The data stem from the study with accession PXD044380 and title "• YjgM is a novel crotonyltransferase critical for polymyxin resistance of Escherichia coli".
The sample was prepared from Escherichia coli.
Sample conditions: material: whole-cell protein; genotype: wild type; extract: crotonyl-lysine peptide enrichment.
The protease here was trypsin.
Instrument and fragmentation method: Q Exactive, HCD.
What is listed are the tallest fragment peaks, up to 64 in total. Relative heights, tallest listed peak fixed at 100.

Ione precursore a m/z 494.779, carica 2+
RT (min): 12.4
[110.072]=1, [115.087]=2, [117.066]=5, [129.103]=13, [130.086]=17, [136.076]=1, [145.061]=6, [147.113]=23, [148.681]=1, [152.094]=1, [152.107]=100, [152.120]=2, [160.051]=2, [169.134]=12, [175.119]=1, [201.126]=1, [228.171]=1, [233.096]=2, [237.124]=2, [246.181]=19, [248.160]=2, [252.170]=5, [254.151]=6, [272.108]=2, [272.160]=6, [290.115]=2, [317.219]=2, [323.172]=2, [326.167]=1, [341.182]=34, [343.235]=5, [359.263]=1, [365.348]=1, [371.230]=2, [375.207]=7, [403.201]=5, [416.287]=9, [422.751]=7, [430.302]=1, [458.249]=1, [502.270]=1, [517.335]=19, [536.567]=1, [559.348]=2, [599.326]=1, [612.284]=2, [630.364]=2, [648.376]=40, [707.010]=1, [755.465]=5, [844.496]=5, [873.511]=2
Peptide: SGK[Crotonyl]MTGIVK
Conf.: confident
Calculated monoisotopic mass: 987.5423 Da
Share of listed intensity explained: 58%
From protein: Cold shock protein CspA (cspA, P0A9Y1)
Protein positions: 2-10
Organism: Escherichia coli
Measured neutral mass: 987.543 Da
Identified fragments:
- 648.376: y6
- 341.182: b3
- 147.113: y1
- 246.181: y2
- 517.335: y5
- 130.086: y1-NH3
- 129.103: y1-H2O
- 416.287: y4
- 422.751: y7²⁺
- 254.151: internal GK[Crotonyl]
- 272.160: internal TGI
- 145.061: b2
- 117.066: a2
- 403.201: internal MTGI
- 844.496: y7
- 323.172: b3-H2O
- 233.096: internal MT
- 371.230: internal TGIV
- 272.108: internal MTG-H2O
- 612.284: b6-H2O
- 290.115: internal MTG
- 630.364: y6-H2O
- 359.263: y3
- 228.171: y2-H2O